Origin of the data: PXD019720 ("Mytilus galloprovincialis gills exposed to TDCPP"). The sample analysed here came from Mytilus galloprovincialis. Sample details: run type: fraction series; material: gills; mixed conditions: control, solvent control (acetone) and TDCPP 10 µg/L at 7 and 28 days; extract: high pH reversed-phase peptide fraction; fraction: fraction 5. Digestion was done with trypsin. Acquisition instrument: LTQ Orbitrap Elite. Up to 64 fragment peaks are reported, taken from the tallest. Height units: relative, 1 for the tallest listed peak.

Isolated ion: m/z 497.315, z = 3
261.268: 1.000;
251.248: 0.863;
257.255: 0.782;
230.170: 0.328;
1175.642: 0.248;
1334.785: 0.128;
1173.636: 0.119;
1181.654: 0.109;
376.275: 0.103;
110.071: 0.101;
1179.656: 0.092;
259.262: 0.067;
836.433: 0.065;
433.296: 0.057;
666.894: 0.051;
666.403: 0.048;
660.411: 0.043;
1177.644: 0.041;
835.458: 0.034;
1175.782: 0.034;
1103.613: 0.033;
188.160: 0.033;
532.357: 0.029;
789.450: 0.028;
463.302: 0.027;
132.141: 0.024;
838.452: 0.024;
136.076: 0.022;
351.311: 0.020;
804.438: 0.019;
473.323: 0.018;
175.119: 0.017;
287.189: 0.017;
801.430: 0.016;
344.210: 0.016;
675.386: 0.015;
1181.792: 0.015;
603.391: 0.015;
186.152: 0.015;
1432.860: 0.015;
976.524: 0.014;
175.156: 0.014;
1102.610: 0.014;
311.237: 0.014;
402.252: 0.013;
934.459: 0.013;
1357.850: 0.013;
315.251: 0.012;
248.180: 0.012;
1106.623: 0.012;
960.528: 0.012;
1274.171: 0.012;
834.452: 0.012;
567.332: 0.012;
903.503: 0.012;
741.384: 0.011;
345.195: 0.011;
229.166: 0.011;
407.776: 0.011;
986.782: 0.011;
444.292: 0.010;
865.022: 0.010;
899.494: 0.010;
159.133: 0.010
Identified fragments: 376.275 is y1; 433.296 is y2; 532.357 is y3; 603.391 is y4; 660.411 is y5; 789.450 is y6; 287.189 is b1; 344.210 is b2; 230.170 is intact tag
Candidate: [+229.1629]-GGK[+229.1629]EGAVGK[+229.1629]
ID confidence: good
Modified residues: a TMT 6/10/11-plex tag on the N-terminus, a TMT 6/10/11-plex tag on K3 and a TMT 6/10/11-plex tag on K9
Molecular formula: C57[13C]12H119N14[15N]3O18
Share of listed intensity explained: 13%
Bond coverage: 8 of 8
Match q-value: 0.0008
Protein match: DnaJ homolog subfamily A member 1 (MGAL_10B072769, A0A8B6BTV6)
Protein positions: 141-149
Protein's organism: Mytilus galloprovincialis
Order not fixed by the main ion series: none